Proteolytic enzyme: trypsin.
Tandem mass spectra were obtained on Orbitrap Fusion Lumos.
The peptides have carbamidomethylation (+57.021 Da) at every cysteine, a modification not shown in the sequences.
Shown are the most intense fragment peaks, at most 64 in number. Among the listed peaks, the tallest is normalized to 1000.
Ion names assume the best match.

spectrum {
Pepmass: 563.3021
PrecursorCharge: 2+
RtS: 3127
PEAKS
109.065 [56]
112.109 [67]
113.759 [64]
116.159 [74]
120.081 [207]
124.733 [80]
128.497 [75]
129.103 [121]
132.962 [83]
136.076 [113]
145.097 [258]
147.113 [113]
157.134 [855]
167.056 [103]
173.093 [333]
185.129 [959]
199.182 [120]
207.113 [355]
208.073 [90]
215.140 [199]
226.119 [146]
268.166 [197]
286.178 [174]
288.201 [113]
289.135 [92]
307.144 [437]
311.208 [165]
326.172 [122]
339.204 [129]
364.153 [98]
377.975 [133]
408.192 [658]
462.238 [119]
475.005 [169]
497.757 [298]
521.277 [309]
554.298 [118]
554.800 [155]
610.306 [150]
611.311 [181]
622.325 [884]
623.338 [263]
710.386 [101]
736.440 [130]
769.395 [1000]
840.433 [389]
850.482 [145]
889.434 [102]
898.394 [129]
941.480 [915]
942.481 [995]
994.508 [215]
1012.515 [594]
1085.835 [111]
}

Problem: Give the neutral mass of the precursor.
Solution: From (m/z − 1.00728) × 2 we get 1124.590 Da.

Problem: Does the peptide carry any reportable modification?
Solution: No, none.

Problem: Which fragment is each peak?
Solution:
- 120.081: Imm-F
- 129.103: y1-H2O+
- 145.097: int AT-CO
- 147.113: y1+
- 157.134: a2+
- 173.093: int AT
- 185.129: b2+
- 215.140: int TL
- 268.166: b3-H2O+
- 286.178: b3+
- 289.135: y2-H2O+
- 307.144: y2+
- 339.204: b4-H2O+
- 408.192: y3+
- 462.238: y8-H2O++
- 497.757: y9-H2O++
- 521.277: y4+
- 554.298: precursor-H2O++
- 554.800: precursor-H2O++ M+1
- 622.325: y5+
- 769.395: y6+
- 840.433: y7+
- 941.480: y8+
- 942.481: y8+ M+1
- 994.508: y9-H2O+
- 1012.515: y9+

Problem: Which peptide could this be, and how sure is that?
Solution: IATAFTLTCK (99%)

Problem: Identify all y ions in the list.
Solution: y1, y2, y3, y4, y5, y6, y7, y8 and y9.